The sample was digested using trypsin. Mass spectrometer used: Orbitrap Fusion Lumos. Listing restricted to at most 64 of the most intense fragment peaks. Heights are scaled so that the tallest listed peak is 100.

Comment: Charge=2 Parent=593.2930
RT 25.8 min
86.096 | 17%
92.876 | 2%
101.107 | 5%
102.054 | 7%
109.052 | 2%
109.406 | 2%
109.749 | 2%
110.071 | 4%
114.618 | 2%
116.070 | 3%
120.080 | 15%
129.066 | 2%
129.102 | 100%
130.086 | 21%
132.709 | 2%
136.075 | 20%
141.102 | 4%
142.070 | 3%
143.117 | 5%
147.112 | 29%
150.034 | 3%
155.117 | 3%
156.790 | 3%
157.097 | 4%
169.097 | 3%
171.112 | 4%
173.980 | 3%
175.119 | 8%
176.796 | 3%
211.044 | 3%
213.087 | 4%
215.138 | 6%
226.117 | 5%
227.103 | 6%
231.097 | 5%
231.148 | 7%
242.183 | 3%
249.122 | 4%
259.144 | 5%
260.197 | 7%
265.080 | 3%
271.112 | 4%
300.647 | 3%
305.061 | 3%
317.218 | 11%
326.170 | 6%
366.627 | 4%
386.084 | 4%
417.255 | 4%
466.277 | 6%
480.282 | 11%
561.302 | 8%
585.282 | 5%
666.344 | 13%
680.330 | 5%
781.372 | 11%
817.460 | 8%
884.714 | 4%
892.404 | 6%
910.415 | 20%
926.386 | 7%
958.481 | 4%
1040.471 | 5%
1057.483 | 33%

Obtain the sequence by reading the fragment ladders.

Since the precursor at m/z 593.2930 has charge 2+, its neutral mass is 1184.571 Da.

For the y series, read from the C-terminus and start from water plus a proton (19.018):
y1 147.112: +128.094 = K
y2 260.197: +113.085 = L/I
y3 317.218: +57.021 = G
y4 480.282: +163.064 = Y
y? 666.344: +186.062 = possibly W, or A + D, or E + G
y? 781.372: +115.028 = D
y? 910.415: +129.043 = E
y? 1057.483: +147.068 = F
From the end of the y ladder to the whole peptide (MH+): 128.10 = K

Combined: KFED[186.062 Da]YGLK. These steps give only the mass of each gap. Mass does not tell L from I, so L stands for either.

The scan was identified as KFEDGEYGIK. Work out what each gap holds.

186.062: GE, 186.064 by calculation
Peptide mass: 1184.571 Da (calculated).

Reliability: very high
Identified fragments: 86.096 is immonium L/I | 101.107 is a(1) | 102.054 is immonium E | 120.080 is immonium F | 129.102 is y(1)-H2O | 130.086 is y(1)-NH3 | 136.075 is immonium Y | 143.117 is int(GI-CO) | 147.112 is y(1) | 171.112 is int(GI) | 259.144 is b(2)-NH3 | 260.197 is y(2) | 317.218 is y(3) | 480.282 is y(4) | 666.344 is y(6) | 781.372 is y(7) | 892.404 is y(8)-H2O | 910.415 is y(8) | 926.386 is b(8) | 1057.483 is y(9)